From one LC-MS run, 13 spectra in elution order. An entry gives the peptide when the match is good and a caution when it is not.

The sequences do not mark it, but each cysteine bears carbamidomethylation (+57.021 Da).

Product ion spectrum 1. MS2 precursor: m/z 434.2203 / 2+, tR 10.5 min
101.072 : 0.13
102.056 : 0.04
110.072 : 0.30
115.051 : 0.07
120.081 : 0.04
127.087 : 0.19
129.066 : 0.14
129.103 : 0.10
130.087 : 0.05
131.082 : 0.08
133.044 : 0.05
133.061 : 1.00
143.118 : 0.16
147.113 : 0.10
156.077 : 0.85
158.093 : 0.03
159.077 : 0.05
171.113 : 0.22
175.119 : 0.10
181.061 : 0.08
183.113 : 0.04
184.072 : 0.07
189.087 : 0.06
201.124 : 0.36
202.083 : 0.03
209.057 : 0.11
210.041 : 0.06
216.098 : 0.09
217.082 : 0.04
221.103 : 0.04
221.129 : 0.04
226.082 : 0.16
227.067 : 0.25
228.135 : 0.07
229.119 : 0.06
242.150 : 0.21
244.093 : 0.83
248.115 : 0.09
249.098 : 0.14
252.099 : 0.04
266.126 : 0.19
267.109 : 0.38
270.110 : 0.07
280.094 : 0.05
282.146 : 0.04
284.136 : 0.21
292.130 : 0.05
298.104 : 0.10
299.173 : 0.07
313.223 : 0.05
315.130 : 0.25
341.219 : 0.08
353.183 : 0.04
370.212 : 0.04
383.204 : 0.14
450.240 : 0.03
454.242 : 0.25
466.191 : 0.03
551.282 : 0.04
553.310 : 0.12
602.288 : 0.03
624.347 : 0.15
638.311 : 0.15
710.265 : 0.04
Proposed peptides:
1. DQAVAVQH (0.99)
Taxon: Homo sapiens
Fragment annotation: {"156.077": "y1", "244.093": "b2", "267.109": "y2-NH3", "110.072": "imm(H)", "454.242": "y4", "227.067": "b2-NH3", "315.130": "b3", "171.113": "internal-AV", "284.136": "y2", "242.150": "internal-AVA", "266.126": "y2-H2O", "143.118": "internal-AV-CO", "226.082": "b2-H2O", "624.347": "y6", "383.204": "y3", "101.072": "imm(Q)", "553.310": "y5", "298.104": "b3-NH3", "216.098": "a2", "341.219": "internal-AVAV", "299.173": "internal-QAV", "228.135": "internal-VQ", "370.212": "internal-QAVA"}

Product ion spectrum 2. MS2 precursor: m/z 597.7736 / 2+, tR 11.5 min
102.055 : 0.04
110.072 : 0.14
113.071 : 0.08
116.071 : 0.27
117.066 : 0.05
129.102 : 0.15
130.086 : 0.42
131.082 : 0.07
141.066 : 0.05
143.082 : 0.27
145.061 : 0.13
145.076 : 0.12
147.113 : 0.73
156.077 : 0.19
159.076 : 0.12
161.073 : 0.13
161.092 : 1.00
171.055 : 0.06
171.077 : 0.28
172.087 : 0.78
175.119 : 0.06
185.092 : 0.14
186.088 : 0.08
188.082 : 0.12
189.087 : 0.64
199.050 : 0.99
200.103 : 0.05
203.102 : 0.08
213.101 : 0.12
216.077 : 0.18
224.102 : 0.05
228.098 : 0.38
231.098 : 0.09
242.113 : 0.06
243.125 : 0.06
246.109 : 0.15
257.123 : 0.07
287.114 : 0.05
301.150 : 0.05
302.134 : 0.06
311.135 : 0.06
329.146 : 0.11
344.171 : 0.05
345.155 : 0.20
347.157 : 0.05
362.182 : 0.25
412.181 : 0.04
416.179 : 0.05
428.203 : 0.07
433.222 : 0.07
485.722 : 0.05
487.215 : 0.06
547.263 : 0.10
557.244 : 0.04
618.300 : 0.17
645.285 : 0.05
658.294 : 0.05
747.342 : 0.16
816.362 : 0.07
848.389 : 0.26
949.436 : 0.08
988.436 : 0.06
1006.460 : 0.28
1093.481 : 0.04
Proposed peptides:
1. TSASSASAS(-h2o)NSSR (0.20)
2. TSASSASASNS(-h2o)SR (0.20)
3. TSASSASASNSS(-h2o)R (0.20)
4. TSASSAS(-h2o)ASNSSR (0.15)
5. none of these (0.25)
Fragment annotation for the leading candidate: {"161.092": "a2", "189.087": "b2", "228.098": "internal-SAS(-h2o)", "171.077": "b2-H2O", "1006.460": "y11", "848.389": "y9", "246.109": "internal-SAS", "329.146": "b4-H2O", "487.215": "b6-H2O", "242.113": "b3-H2O", "175.119": "y1", "988.436": "y11-H2O", "347.157": "b4", "645.285": "b8-H2O", "416.179": "b5-H2O", "1093.481": "y12"}

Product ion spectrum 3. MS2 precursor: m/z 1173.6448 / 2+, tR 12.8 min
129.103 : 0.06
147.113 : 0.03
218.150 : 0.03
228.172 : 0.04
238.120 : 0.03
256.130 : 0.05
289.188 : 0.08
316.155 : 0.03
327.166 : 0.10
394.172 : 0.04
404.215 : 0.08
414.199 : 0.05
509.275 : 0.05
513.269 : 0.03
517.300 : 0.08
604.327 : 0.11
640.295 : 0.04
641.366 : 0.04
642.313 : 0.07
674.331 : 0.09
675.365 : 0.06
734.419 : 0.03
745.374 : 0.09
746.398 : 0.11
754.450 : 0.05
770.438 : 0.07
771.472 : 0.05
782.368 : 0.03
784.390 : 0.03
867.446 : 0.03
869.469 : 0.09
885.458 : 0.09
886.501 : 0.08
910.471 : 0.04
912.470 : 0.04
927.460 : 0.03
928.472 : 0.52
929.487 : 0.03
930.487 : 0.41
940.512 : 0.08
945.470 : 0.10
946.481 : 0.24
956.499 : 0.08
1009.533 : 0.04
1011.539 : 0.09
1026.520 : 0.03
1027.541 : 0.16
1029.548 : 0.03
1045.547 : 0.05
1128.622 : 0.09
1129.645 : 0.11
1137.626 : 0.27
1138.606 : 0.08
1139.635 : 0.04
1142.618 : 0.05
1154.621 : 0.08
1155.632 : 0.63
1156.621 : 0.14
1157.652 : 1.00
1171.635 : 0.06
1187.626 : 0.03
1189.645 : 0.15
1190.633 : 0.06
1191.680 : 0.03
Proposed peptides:
1. STLVGHDTFTKVKPSAASIDAAK selected as M+2 (0.80)
2. none of these (0.20)
Fragment annotation: {"1157.652": "y12", "930.487": "y10", "604.327": "y6", "746.398": "y8", "327.166": "internal-PSAA", "404.215": "y4", "517.300": "y5", "289.188": "y3", "129.103": "y1-H2O", "675.365": "y7", "256.130": "internal-PSA", "414.199": "internal-PSAAS", "912.470": "y10-H2O", "1139.635": "y12-H2O", "218.150": "y2", "238.120": "internal-PSA-H2O", "147.113": "y1", "1187.626": "b11"}

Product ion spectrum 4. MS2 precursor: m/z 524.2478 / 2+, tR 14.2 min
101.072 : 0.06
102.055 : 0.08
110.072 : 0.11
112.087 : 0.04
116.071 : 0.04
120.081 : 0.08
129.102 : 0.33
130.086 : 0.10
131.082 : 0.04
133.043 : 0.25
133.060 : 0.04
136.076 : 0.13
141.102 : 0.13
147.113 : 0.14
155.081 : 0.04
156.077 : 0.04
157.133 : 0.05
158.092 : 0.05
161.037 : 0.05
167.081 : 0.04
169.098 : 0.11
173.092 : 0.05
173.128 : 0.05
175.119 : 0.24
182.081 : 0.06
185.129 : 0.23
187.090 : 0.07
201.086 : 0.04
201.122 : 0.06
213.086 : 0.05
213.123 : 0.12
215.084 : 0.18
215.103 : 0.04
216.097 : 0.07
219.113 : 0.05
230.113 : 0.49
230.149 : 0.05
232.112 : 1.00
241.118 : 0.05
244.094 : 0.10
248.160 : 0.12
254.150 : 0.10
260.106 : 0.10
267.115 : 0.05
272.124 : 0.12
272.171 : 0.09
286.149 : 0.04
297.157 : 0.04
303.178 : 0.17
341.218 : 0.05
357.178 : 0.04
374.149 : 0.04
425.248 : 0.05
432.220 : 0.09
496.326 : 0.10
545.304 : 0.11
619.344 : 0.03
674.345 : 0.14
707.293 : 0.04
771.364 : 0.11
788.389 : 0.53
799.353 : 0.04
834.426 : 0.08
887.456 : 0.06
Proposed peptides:
1. CVNEIEQR (0.99)
Taxon: Homo sapiens
Fragment annotation: {"232.112": "a2", "788.389": "y6", "133.043": "a1", "175.119": "y1", "303.178": "y2", "674.345": "y5", "771.364": "y6-NH3", "545.304": "y4", "260.106": "b2", "244.094": "internal-NE", "432.220": "y3", "102.055": "imm(E)", "216.097": "internal-NE-CO", "887.456": "y7", "101.072": "imm(Q)", "158.092": "y1-NH3", "112.087": "imm(R-NH3)", "286.149": "y2-NH3", "357.178": "internal-NEI", "374.149": "b3"}

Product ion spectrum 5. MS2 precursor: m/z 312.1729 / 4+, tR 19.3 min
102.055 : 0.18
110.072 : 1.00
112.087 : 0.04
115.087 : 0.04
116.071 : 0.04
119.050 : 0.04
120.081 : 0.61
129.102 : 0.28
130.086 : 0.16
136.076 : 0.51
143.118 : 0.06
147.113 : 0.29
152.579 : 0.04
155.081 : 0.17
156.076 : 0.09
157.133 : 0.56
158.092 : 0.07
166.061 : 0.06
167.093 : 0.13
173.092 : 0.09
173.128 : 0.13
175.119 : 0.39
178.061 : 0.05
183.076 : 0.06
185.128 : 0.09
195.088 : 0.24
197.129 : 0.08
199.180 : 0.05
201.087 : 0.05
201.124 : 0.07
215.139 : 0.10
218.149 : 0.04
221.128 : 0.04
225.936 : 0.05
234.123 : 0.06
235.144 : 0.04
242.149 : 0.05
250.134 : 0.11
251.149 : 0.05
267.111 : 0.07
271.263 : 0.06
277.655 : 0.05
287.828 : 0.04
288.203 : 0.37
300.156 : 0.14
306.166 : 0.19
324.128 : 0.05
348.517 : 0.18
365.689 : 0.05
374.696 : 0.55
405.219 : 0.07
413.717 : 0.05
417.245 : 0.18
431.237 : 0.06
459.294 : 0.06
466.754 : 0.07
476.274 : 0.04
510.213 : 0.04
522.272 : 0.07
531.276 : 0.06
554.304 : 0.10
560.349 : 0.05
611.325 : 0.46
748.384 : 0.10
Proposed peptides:
1. AIEALHGHELR (0.99)
Taxon: Homo sapiens
Fragment annotation: {"110.072": "imm(H)", "157.133": "a2", "374.696": "y6²⁺", "611.325": "y5", "175.119": "y1", "288.203": "y2", "195.088": "internal-HG", "306.166": "y5²⁺", "417.245": "y3", "102.055": "imm(E)", "167.093": "internal-HG-CO", "250.134": "y6³⁺", "748.384": "y6", "554.304": "y4", "173.092": "internal-EA-CO", "185.128": "b2", "158.092": "y1-NH3", "267.111": "internal-HE", "466.754": "y8²⁺", "522.272": "y9-H2O²⁺", "531.276": "y9²⁺", "431.237": "y7²⁺", "183.076": "internal-EA-H2O", "277.655": "y4²⁺", "201.087": "internal-EA", "365.689": "y6-H2O²⁺", "324.128": "internal-GHE", "251.149": "internal-LH", "112.087": "imm(R-NH3)", "287.828": "y7³⁺"}

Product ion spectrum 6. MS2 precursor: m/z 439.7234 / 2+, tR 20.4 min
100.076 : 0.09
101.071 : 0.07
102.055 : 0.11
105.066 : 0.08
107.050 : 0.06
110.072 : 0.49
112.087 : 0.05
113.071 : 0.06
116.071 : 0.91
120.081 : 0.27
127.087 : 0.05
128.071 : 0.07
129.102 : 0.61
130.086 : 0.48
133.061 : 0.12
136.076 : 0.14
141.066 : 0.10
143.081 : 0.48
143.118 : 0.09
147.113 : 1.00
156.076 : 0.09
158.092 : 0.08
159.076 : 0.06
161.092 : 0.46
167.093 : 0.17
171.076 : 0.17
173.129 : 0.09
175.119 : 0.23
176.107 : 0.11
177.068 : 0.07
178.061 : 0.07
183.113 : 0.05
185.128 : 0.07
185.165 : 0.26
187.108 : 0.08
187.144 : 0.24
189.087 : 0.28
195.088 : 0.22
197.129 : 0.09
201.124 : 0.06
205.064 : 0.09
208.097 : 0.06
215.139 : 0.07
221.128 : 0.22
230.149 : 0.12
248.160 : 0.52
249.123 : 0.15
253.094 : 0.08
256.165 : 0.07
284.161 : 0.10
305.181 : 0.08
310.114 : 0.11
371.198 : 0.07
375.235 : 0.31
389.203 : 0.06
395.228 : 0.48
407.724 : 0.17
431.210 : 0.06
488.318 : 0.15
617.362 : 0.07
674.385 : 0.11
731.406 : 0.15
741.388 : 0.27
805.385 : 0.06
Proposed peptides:
1. M(ox)GGEISLR (0.90)
Taxon: Escherichia coli
Fragment annotation: {"375.235": "y3", "175.119": "y1", "407.724": "prec-CH4SO²⁺", "731.406": "y7", "488.318": "y4", "674.385": "y6", "102.055": "imm(E)", "141.066": "b2-CH4SO", "205.064": "b2", "158.092": "y1-NH3", "177.068": "a2", "617.362": "y5", "431.210": "prec-NH3²⁺", "112.087": "imm(R-NH3)"}

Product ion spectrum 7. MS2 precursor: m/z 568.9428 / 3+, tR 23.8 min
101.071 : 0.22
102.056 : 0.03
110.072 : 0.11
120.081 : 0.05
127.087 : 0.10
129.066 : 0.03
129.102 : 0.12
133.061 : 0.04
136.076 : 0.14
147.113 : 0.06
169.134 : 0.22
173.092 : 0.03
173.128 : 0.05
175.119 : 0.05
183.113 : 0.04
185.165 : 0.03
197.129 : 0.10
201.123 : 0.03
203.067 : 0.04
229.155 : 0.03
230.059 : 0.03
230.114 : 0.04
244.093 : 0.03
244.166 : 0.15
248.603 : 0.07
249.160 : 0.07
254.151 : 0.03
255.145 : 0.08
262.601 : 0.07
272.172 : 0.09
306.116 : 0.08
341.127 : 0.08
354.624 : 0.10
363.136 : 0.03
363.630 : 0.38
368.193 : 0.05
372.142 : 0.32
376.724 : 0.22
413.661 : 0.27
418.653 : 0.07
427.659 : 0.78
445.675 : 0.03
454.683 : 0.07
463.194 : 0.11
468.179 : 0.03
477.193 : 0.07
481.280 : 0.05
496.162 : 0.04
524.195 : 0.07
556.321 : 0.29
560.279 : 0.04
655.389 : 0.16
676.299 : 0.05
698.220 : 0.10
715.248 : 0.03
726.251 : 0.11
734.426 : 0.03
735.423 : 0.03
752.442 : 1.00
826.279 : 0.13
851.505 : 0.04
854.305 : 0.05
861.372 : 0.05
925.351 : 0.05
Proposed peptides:
1. M(ox)QE(-h2o)HSDQVPVGNIPR (0.70)
2. M(ox)QEHS(-h2o)DQVPVGNIPR (0.10)
3. M(ox)QEHSD(-h2o)QVPVGNIPR (0.05)
4. none of these (0.15)
Taxon: Homo sapiens
Fragment annotation for the leading candidate: {"752.442": "y7", "427.659": "b7²⁺", "363.630": "b6²⁺", "556.321": "y5", "169.134": "internal-VP-CO", "376.724": "y7²⁺", "101.071": "imm(Q)", "655.389": "y6", "726.251": "b6", "110.072": "imm(H)", "354.624": "b6-H2O²⁺", "197.129": "internal-VP", "272.172": "y2", "306.116": "b5²⁺", "255.145": "y2-NH3", "524.195": "b4", "262.601": "b4²⁺", "418.653": "b7-H2O²⁺", "477.193": "b8²⁺", "175.119": "y1", "854.305": "b7", "368.193": "internal-PVGN", "481.280": "internal-PVGNI", "203.067": "internal-SD", "851.505": "y8", "254.151": "internal-PVG", "244.093": "internal-DQ"}

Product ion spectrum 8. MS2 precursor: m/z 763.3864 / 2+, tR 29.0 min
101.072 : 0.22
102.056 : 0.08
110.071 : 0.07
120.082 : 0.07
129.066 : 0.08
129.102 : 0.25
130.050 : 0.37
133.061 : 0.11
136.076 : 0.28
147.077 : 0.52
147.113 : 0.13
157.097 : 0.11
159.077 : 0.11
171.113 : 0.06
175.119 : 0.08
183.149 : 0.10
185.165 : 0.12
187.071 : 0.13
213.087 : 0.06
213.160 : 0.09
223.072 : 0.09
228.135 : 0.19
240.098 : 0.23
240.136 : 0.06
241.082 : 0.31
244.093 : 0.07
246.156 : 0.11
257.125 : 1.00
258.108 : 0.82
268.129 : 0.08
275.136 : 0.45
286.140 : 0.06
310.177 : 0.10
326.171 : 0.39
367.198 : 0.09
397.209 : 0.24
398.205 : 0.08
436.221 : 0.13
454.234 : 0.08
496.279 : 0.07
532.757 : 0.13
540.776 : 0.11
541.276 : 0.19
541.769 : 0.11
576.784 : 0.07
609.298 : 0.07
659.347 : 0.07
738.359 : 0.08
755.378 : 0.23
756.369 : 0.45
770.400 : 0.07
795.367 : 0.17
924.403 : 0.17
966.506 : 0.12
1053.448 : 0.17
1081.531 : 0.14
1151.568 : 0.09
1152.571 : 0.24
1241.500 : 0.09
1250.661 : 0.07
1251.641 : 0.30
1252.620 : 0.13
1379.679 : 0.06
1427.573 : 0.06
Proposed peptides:
1. KAGVNN(deam)GNPLDAVQQ (0.40)
2. KAGVN(deam)NGNPLDAVQQ (0.25)
3. KAGVNNGN(deam)PLDAVQQ (0.15)
4. none of these (0.20)
Fragment annotation for the leading candidate: {"257.125": "y2-H2O", "258.108": "y2-NH3", "147.077": "y1", "756.369": "b8", "275.136": "y2", "326.171": "internal-PLD", "130.050": "y1-NH3", "1251.641": "b13", "397.209": "internal-PLDA", "1152.571": "b12", "101.072": "imm(Q)", "541.276": "b11²⁺", "228.135": "internal-AGV", "1081.531": "b11", "532.757": "b11-NH3²⁺", "966.506": "b10", "738.359": "b8-H2O", "129.066": "y1-H2O", "576.784": "b12²⁺", "496.279": "internal-PLDAV", "770.400": "y7", "1379.679": "b14", "286.140": "internal-DAV", "240.136": "b3-NH3"}

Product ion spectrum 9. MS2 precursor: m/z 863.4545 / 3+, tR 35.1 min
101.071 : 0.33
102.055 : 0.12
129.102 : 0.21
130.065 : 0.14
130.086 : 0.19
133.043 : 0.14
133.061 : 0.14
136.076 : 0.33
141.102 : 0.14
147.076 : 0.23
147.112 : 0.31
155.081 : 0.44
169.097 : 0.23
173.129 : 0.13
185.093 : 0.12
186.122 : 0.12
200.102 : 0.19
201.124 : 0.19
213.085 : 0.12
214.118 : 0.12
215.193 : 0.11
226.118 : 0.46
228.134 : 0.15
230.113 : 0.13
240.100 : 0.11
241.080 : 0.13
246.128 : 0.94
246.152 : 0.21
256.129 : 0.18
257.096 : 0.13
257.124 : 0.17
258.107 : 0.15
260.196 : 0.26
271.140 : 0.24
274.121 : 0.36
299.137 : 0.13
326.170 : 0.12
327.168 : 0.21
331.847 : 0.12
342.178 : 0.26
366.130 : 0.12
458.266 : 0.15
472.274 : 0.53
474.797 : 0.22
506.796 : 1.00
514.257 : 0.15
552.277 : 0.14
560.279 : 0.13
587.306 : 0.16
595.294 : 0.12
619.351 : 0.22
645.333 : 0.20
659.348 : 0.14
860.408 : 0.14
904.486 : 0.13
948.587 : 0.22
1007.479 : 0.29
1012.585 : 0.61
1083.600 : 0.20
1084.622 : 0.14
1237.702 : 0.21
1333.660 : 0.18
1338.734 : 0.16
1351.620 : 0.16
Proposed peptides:
1. GAAAAATGQPGTAPAGTPGAPPLAGM(ox)AIVK (0.40)
2. none of these (0.60)
Fragment annotation: {"506.796": "y10²⁺", "1012.585": "y10", "226.118": "internal-PAG", "101.071": "a2", "147.112": "y1", "1007.479": "b13-H2O", "342.178": "b5", "271.140": "b4", "619.351": "y13²⁺", "474.797": "y10-CH4SO²⁺", "948.587": "y10-CH4SO", "327.168": "internal-PGTA", "1237.702": "y13", "129.102": "y1-H2O", "130.086": "y1-NH3", "200.102": "b3", "1333.660": "b17-H2O", "256.129": "internal-PGT", "1338.734": "y14", "514.257": "b7", "458.266": "y9²⁺", "230.113": "internal-ATG", "214.118": "internal-AAA"}

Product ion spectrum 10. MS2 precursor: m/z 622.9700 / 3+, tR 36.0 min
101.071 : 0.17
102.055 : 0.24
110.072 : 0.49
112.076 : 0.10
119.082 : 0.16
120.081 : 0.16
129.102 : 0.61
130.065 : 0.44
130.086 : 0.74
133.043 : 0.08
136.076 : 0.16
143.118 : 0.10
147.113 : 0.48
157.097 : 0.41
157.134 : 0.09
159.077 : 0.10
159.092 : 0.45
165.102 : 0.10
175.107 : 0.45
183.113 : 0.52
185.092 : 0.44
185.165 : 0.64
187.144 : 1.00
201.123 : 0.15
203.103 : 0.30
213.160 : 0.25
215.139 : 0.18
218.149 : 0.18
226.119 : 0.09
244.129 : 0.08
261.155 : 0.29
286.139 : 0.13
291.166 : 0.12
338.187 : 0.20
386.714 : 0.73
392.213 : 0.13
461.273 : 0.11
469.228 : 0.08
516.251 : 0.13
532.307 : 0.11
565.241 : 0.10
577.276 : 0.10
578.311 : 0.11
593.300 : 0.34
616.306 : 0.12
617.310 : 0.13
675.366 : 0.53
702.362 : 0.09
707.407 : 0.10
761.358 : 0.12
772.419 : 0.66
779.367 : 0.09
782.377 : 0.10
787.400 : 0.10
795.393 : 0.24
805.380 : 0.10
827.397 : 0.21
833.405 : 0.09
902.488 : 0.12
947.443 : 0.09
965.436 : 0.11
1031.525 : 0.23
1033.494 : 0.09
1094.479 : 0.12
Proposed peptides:
1. TTTCDTETLHFVSINK (0.90)
Taxon: Homo sapiens
Fragment annotation: {"130.086": "y1-NH3", "129.102": "y1-H2O", "110.072": "imm(H)", "147.113": "y1", "175.107": "a2", "185.092": "b2-H2O", "203.103": "b2", "261.155": "y2", "102.055": "imm(E)", "120.081": "imm(F)", "286.139": "b3-H2O", "461.273": "y4", "707.407": "y6", "782.377": "y13²⁺", "702.362": "y12²⁺", "244.129": "y2-NH3", "133.043": "imm(C(cam))"}
Probable co-eluting peptide: SPDGAHLTWEPPSVTSGK (3+, m/z 622.64): y3 291.166, y4 392.213, y6 578.311, y7 675.366, y8 772.419, b8 779.367

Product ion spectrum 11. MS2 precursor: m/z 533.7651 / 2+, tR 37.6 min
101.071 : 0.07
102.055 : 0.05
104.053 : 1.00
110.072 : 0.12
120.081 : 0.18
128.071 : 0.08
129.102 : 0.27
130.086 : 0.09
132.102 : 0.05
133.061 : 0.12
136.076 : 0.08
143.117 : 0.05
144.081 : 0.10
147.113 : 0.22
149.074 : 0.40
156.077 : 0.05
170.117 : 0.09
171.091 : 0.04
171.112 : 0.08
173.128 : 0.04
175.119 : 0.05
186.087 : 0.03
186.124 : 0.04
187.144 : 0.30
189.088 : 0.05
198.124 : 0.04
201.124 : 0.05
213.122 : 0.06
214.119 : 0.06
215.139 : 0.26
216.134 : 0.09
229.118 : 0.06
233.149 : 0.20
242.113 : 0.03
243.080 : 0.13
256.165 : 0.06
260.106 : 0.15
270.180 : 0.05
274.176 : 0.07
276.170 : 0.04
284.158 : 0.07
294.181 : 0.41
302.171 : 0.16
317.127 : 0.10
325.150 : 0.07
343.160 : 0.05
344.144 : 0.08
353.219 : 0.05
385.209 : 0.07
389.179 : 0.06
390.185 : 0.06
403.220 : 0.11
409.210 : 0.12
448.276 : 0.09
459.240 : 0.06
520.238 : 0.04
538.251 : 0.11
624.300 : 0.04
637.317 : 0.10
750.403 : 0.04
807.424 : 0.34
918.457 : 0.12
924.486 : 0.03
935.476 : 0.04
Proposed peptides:
1. MQGLVEDFK (0.99)
Taxon: Homo sapiens
Fragment annotation: {"104.053": "imm(M)", "294.181": "y2", "807.424": "y7", "129.102": "y1-H2O", "147.113": "y1", "120.081": "imm(F)", "260.106": "b2", "243.080": "b2-NH3", "918.457": "y8-NH3", "409.210": "y3", "538.251": "y4", "317.127": "b3", "637.317": "y5", "130.086": "y1-NH3", "171.112": "internal-GL", "344.144": "internal-VED", "101.071": "imm(Q)", "459.240": "y8-H2O²⁺", "229.118": "internal-VE", "143.117": "internal-GL-CO", "270.180": "internal-GLV", "201.124": "internal-VE-CO", "102.055": "imm(E)", "750.403": "y6", "520.238": "y4-H2O", "276.170": "y2-H2O", "935.476": "y8", "186.087": "internal-QG"}

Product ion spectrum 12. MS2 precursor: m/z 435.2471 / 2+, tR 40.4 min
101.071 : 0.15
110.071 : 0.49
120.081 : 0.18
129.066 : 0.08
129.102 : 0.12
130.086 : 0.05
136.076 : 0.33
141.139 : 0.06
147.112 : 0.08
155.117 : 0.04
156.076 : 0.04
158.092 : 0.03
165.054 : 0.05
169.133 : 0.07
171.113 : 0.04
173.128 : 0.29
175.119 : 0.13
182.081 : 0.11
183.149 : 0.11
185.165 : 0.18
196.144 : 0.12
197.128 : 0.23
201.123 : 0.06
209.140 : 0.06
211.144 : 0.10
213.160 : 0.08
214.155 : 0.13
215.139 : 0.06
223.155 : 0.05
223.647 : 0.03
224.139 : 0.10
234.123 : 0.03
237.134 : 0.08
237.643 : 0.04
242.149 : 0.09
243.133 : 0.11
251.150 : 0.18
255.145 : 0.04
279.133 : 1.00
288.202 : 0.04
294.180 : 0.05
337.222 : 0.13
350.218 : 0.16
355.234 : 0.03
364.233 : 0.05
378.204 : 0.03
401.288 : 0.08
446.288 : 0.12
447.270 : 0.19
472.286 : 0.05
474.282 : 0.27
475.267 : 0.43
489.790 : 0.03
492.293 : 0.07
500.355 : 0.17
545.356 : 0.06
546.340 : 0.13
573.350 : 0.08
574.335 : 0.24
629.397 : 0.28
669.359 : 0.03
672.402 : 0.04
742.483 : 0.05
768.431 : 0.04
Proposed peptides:
1. QLLHVPY (0.95)
Taxon: Homo sapiens
Fragment annotation: {"279.133": "y2", "110.071": "imm(H)", "475.267": "b4-NH3", "136.076": "imm(Y)", "474.282": "b4-H2O", "574.335": "b5-NH3", "197.128": "internal-VP", "447.270": "internal-LHVP", "251.150": "internal-LH", "350.218": "internal-LHV", "101.071": "a1", "337.222": "b3-H2O", "214.155": "a2", "182.081": "y1", "224.139": "b2-H2O", "242.149": "b2", "237.134": "internal-HV", "573.350": "b5-H2O", "492.293": "b4", "169.133": "internal-VP-CO", "209.140": "internal-HV-CO", "223.155": "internal-LH-CO", "364.233": "internal-LLH", "237.643": "b4-H2O²⁺", "355.234": "b3", "378.204": "y3"}

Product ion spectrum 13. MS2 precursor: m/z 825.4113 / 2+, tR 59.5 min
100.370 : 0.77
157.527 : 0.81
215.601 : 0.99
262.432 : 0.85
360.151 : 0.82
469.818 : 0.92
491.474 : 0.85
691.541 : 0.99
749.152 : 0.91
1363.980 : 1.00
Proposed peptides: no confident match

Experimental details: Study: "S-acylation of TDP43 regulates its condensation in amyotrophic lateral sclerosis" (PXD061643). Organism: Homo sapiens. Sample details: strain: SH-SY5Y; material: cells; genotype: TurboID-TDP43 wild type; extract: streptavidin pull-down. Protein cleavage by trypsin. Mass spectrometer: Q Exactive. Fragmentation method: HCD.